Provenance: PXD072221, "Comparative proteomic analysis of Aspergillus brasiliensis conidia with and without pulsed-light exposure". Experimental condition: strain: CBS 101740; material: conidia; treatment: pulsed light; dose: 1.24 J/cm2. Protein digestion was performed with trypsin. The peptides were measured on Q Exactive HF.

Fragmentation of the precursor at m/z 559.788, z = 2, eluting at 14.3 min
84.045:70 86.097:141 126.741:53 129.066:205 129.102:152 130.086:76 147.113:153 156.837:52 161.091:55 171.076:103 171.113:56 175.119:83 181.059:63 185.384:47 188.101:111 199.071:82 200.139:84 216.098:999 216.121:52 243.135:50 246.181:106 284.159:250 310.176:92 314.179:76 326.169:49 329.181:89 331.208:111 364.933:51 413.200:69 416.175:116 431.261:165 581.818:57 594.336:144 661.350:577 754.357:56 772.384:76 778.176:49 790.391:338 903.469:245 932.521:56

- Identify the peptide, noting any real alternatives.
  {"TNLETEGQVK": "99%"}

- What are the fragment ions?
  84.045 = imm E-H2O | 86.097 = imm L/I | 129.102 = y1-H2O | 130.086 = y1-NH3 | 147.113 = y1 | 188.101 = a2 | 199.071 = b2-NH3 | 216.098 = b2 | 243.135 = internal LE | 246.181 = y2 | 329.181 = b3 | 416.175 = internal TEGQ | 431.261 = y4 | 661.350 = y6 | 772.384 = y7-H2O | 790.391 = y7 | 903.469 = y8

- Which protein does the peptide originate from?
  Dihydrolipoyl dehydrogenase (ASPBRDRAFT_195411, A0A1L9UMB4), residues 437 to 446.

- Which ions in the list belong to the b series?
  b2 and b3.

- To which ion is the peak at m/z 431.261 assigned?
  The signal at m/z 431.261 is annotated y4: the last 4 residues (GQVK), charge 1+.

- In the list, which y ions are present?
  y1, y2, y4, y6, y7 and y8.